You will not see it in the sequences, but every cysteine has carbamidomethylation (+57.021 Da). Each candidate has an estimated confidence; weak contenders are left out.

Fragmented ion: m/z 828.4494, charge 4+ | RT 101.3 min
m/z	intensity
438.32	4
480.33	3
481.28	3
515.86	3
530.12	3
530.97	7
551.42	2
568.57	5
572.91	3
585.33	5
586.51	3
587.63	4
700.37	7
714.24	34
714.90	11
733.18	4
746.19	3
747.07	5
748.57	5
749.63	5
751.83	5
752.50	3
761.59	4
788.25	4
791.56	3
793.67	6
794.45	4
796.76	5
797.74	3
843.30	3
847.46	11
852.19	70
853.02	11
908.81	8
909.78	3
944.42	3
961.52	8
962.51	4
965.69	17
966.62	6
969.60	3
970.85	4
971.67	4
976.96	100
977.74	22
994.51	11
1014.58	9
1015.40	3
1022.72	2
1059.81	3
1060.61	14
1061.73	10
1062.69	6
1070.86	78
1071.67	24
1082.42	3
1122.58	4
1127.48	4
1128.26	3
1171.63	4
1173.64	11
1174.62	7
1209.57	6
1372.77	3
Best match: GNVIPENVNVLPINIPIGTQFSHAAGIAYAAK + a sodium ion in place of a proton (+21.982 Da) (site open), 40%
Measured neutral mass: 3309.768 Da
Labelled peaks:
  976.96 y28^3
  1070.86 y21^2
  852.19 y17^2
  714.24 y21^3
  965.69 y19^2
  1014.58 y29^3
  1171.63 b11
  481.28 b5

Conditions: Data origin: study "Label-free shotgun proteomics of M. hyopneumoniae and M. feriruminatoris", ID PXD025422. Species in the dataset: Mesomycoplasma hyopneumoniae 232 and Mycoplasma feriruminatoris. Experimental condition: strain: 232; material: cells; medium: Hayflick medium without glucose with 0.5% sodium pyruvate; time: 48 h growth. The protease used was trypsin. Which instrument and fragmentation? LTQ Orbitrap Velos and CID. Fragment m/z values are accurate only to about 0.5.